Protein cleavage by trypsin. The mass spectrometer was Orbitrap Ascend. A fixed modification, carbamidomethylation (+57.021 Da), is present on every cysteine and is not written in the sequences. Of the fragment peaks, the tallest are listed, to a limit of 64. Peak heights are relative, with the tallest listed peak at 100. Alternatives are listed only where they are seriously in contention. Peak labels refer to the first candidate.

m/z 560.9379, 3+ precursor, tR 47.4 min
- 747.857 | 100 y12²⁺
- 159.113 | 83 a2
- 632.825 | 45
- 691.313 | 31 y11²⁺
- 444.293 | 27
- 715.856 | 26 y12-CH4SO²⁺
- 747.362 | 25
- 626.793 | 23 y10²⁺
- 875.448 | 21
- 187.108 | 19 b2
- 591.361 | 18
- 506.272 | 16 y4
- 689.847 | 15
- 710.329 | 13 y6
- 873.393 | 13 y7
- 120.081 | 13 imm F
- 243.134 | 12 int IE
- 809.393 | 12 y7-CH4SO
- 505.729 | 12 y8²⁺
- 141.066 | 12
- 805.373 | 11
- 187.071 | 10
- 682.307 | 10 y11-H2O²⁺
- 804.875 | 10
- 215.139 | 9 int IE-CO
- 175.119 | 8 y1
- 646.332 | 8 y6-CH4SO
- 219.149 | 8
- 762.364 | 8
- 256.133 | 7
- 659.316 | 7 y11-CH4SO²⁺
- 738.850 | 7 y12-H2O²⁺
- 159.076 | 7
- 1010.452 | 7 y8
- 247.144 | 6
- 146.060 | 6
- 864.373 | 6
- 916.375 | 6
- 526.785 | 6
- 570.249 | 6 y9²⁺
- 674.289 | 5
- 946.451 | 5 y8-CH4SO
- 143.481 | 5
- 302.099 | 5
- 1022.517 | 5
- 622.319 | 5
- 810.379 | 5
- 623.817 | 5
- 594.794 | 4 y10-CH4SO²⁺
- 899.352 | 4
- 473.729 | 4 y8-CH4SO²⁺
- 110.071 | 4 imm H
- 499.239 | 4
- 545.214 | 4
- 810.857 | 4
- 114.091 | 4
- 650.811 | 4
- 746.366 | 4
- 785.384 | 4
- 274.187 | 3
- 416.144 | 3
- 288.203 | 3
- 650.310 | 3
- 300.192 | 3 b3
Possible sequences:
1. SVIELEHYGM(+15.99)PFSR, near certain
Calculated monoisotopic mass: 1679.7977 Da; Precursor mass error: -3.5 ppm; Share of listed intensity explained: 58%; Neutral mass: 1679.792 Da